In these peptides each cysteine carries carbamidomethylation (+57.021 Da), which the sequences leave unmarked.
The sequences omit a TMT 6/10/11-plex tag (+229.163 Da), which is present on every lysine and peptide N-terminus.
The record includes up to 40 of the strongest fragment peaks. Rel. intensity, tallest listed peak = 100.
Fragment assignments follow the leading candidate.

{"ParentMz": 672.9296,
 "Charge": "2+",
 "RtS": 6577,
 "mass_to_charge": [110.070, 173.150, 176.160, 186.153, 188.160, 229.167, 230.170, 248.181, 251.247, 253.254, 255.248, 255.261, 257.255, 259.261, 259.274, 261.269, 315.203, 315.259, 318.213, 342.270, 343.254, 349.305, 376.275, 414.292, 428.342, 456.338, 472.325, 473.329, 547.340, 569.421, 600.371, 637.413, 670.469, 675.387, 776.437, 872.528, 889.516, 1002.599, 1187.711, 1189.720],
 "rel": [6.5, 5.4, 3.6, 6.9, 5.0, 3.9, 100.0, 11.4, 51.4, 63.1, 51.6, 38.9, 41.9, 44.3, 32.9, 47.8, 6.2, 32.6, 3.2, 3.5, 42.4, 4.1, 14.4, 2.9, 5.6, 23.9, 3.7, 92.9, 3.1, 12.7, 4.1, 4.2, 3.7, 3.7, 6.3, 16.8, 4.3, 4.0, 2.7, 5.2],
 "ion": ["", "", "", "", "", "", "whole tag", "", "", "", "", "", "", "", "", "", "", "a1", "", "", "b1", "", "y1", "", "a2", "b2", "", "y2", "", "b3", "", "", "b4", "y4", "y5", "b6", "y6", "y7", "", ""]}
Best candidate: IILTSDPK 0.99
Precursor error: +1.2 ppm
Bond coverage: 6 of 7
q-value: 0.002
Species: Mytilus galloprovincialis
Precursor neutral mass: 1343.845 Da
Stretches of unproven order: S5-D6

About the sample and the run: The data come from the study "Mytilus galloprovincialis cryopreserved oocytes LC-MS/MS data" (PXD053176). This sample is of Mytilus galloprovincialis origin. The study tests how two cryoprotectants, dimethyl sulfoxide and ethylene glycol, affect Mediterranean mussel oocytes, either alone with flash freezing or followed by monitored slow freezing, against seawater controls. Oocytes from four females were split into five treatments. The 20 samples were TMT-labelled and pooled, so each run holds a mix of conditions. The sample: material: oocytes; multiplexed conditions: seawater control, DMSO 1.5 M, ethylene glycol 1.5 M, each cryoprotectant with flash freezing or monitored slow freezing; fraction: 6. Peptides were generated by digestion with trypsin. Spectra from LTQ Orbitrap Elite.